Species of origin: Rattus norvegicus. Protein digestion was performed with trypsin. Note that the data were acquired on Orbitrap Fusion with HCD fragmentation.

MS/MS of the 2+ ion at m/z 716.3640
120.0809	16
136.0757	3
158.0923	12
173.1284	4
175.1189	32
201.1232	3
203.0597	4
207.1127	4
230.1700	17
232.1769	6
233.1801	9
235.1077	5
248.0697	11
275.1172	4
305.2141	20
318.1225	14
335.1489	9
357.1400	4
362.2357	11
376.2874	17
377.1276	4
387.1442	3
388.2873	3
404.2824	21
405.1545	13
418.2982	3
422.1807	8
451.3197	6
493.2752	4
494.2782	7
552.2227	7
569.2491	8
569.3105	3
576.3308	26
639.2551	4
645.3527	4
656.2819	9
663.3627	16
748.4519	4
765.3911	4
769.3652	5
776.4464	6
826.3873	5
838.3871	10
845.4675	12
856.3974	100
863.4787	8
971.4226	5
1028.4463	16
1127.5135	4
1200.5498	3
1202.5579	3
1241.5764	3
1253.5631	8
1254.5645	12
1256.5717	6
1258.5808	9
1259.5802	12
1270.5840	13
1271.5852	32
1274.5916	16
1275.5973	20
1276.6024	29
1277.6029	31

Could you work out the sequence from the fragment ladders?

A precursor at m/z 716.3640 with charge 2+ means a neutral mass of 1430.713 Da.

Stepping through the y ions from the C-terminus, beginning from water plus a proton (19.018):
y1 175.1189: +156.1011 = R
y2 335.1489: +160.0300 = C(+57.02)
y3 422.1807: +87.0318 = S
y4 569.2491: +147.0684 = F
y5 656.2819: +87.0328 = S
y6 769.3652: +113.0833 = L/I
y7 856.3974: +87.0322 = S
y8 971.4226: +115.0252 = D
y9 1028.4463: +57.0237 = G
Spacing between the final y ion and MH+: 403.27 = V with the terminal +304.21

The b ions, taken from the N-terminus, build up from a proton (1.007):
b1 404.2824: +403.2751 = V with the terminal +304.21
b3 576.3308: +172.0484 = a gap, perhaps D + G
b4 663.3627: +87.0319 = S
b5 776.4464: +113.0837 = L/I
b6 863.4787: +87.0323 = S

Spectrum assigned to [+304.2071]-VGDSLSFSC[+57.0215]R (calc. 1430.715 Da). Caveat: nothing in these steps tells L from I.

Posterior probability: 99%
Fragment annotation: [(120.0809, "imm F"), (158.0923, "y1-NH3"), (173.1284, "SL-CO internal"), (175.1189, "y1"), (201.1232, "SL internal"), (207.1127, "SF-CO internal"), (235.1077, "SF internal"), (248.0697, "SC[+57.0215] internal"), (305.2141, "cleaved tag"), (318.1225, "y2-NH3"), (335.1489, "y2"), (376.2874, "a1"), (404.2824, "b1"), (405.1545, "y3-NH3"), (422.1807, "y3"), (552.2227, "y4-NH3"), (569.2491, "y4"), (576.3308, "b3"), (639.2551, "y5-NH3"), (645.3527, "b4-H2O"), (656.2819, "y5"), (663.3627, "b4"), (748.4519, "a5"), (769.3652, "y6"), (776.4464, "b5"), (838.3871, "y7-H2O"), (845.4675, "b6-H2O"), (856.3974, "y7"), (863.4787, "b6"), (971.4226, "y8"), (1028.4463, "y9")]